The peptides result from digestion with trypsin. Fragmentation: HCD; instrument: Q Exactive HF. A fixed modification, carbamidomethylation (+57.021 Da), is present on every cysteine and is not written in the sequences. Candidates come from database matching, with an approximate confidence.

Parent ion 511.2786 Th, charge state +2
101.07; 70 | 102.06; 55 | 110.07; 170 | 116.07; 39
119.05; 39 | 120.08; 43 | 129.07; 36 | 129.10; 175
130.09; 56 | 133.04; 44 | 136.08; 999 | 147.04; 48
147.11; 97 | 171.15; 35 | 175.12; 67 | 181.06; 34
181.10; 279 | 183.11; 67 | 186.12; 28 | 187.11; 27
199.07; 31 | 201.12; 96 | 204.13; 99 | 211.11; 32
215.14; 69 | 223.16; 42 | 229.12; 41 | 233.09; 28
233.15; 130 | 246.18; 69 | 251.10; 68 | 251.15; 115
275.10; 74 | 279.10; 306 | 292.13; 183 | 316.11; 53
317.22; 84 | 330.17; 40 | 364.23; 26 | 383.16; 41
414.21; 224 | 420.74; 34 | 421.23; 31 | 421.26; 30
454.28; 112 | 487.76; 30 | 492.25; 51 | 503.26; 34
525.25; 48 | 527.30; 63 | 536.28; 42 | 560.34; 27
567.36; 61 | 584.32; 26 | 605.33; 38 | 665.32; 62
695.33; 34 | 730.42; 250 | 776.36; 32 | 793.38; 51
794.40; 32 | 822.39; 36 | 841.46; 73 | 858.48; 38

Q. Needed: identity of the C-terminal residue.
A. Lysine, symbol K.

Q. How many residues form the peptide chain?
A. Peptide length = 8 residues.

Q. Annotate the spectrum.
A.
147.11  y1
204.13  y2
317.22  y3
454.28  y4
567.36  y5
730.42  y6
858.48  y7
292.13  b2
129.10  y1-H2O
130.09  y1-NH3
186.12  y2-H2O
187.11  y2-NH3
841.46  y7-NH3
421.23  y7-NH3++
275.10  b2-NH3
223.16  internal LH-CO
251.15  internal LH
364.23  internal LHI
414.21  internal YLH
421.26  internal LHIG
527.30  internal YLHI
101.07  imm Q
110.07  imm H
136.08  imm Y

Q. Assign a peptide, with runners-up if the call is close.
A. YQYLHIGK 0.99

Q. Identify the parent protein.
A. Fasciclin-2-like isoform X1 (LOC116302270, A0A6P8ILU3, Actinia tenebrosa), residues 131 to 138.